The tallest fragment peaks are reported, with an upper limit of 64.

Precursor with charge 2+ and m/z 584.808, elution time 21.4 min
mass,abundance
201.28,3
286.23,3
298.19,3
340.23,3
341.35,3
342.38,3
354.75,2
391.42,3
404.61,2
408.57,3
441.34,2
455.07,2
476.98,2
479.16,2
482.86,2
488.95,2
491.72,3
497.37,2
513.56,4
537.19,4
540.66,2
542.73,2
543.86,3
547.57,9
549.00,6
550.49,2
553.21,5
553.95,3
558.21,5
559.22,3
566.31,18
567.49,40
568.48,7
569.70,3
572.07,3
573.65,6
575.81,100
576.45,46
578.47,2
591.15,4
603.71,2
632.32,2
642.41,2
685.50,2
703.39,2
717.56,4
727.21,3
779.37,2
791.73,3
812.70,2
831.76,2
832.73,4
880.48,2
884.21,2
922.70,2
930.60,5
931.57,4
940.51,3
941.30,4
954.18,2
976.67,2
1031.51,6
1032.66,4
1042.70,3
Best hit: HTVNNIVSER
Probability correct: 0.99
Modified residues: none | Matched intensity: 38% | Source protein: Beta-glucosidase (SAMN02745229_00733, A0A1M5U735) | Species: Butyrivibrio fibrisolvens | Precursor neutral mass: 1167.601 Da | Order not fixed by the main ion series: V3-N4, I6-V7, S8-R10
Explained peaks: precursor-H2O^2 = 575.81, b5 = 566.31, y9 = 1031.51, y8 = 930.60, y9 isotope = 1032.66, y6 = 717.56, y8 isotope = 931.57, y3 = 391.42, y2-H2O = 286.23

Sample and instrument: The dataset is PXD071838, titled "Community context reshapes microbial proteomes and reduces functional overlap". Digestion: trypsin. Ion dissociation was performed by CID. Fragments were measured at unit resolution, so match them within 0.5 m/z.